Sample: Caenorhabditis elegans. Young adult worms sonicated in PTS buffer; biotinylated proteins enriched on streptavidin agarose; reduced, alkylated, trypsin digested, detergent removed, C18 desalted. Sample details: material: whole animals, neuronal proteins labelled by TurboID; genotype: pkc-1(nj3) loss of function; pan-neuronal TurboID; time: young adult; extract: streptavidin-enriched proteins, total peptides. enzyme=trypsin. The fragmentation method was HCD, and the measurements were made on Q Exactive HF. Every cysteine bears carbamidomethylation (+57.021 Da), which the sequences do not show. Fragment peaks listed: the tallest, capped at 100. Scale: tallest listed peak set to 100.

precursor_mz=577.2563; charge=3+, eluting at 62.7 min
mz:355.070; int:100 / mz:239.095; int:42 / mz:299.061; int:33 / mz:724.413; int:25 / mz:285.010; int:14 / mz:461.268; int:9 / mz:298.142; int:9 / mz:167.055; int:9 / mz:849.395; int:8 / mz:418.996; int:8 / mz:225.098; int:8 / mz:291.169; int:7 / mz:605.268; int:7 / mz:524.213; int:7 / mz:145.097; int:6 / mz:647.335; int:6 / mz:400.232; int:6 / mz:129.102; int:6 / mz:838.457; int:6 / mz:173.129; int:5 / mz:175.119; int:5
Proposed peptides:
#1 SHPDSVEESDGEGLGSK [90%]
Mass error: +1.9 ppm; Share of listed intensity explained: 18%; Bond coverage: 6 of 16; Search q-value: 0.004; Protein: AO13 ankyrin (unc-44, Q17343); Protein's organism: Caenorhabditis elegans; Residues the ladder does not order: S1-H2, P3-S5, V6-E8, S9-D10, G11-E12, G13-L14, G15-K17
Annotated peaks: 129.102 -> y(1)-H2O | 225.098 -> b(2) | 291.169 -> y(3) | 461.268 -> y(5) | 524.213 -> b(5) | 605.268 -> b(6)-H2O | 647.335 -> y(7) | 849.395 -> y(9)